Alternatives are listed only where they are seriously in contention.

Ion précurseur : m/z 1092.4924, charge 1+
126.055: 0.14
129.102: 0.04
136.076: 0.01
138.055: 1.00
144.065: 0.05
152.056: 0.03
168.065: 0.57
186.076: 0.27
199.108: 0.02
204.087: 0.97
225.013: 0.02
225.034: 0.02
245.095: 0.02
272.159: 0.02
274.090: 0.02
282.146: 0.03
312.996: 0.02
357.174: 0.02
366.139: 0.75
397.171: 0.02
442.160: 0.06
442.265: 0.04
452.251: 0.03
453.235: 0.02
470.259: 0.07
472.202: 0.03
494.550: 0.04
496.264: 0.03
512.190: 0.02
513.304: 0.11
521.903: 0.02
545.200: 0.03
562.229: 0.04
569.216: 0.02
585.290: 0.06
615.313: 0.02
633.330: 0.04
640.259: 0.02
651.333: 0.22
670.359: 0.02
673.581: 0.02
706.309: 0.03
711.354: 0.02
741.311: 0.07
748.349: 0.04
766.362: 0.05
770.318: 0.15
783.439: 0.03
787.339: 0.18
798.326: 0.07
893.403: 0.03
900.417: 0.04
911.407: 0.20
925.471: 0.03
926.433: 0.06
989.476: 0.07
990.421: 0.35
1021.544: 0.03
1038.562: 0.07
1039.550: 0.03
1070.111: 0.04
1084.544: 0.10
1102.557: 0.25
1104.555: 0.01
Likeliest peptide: YYDPTTGLY (confidence 0.90)
Mods: none; Chemical formula: C52H69N9O17; Matched intensity: 12%; Cleavages seen: 6 of 8; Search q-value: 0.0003; Taxon: Homo sapiens; Neutral mass: 1091.485 Da
Marked peaks:
651.333 y6+
911.407 b8+
741.311 b6+
798.326 b7+
442.160 b3+
766.362 y7+
748.349 y7-H2O+
633.330 y6-H2O+
893.403 b8-H2O+
640.259 b5+
453.235 y4+
136.076 imm. Y

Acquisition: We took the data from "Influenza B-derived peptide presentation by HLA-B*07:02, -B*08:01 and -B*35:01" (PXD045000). Sample organism: Homo sapiens. Recorded for this sample: strain: C1R.B*35:01; material: B-lymphoblastoid cells; genotype: transfected with HLA-B*35:01; treatment: uninfected; extract: HLA class I peptides immunopurified with W6/32 antibody; fraction: pool 8. Proteolytic digestion was not part of the sample preparation. Tandem mass spectra were obtained on Q Exactive.